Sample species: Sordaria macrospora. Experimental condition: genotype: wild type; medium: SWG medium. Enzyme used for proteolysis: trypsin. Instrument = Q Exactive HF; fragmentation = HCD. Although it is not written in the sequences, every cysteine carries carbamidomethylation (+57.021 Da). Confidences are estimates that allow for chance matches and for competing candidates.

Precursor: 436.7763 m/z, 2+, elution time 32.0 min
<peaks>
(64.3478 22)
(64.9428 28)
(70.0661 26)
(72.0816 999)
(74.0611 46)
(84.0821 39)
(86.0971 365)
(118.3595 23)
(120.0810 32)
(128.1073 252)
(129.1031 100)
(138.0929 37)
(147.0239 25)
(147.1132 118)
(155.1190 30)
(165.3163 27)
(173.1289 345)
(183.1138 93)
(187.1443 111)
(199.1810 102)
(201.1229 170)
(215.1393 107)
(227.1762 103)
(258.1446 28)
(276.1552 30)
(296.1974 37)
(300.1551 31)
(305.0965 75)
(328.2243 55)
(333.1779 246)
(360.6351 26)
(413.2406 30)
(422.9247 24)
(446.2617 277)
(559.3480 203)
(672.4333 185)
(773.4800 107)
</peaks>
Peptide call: VTLLLGEK
Confidence: 99%
Close rivals: none
Modified residues: none
Calculated mass: 871.5379 Da
Precursor mass error: +0.2 ppm
Explained intensity: 86%
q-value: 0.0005
Protein match: TATA-binding protein interacting (TIP20) domain-containing protein (SMACR_07972, A0A8S8ZMD9)
Residues: 1283-1290
Protein's organism: Sordaria macrospora
Observed mass: 871.538 Da
Residues the ladder does not order: none
Peaks accounted for: imm. V at 72.0816, imm. T at 74.0611, imm. K-NH3 at 84.0821, imm. L/I at 86.0971, y1-H2O at 129.1031, y1 at 147.1132, a2 at 173.1289, b2-H2O at 183.1138, TL-CO internal at 187.1443, LL-CO internal at 199.1810, b2 at 201.1229, TL internal at 215.1393, LL internal at 227.1762, y2-H2O at 258.1446, y2 at 276.1552, b3-H2O at 296.1974, LGE internal at 300.1551, TLL internal at 328.2243, y3 at 333.1779, LLGE internal at 413.2406, y4 at 446.2617, y5 at 559.3480, y6 at 672.4333, y7 at 773.4800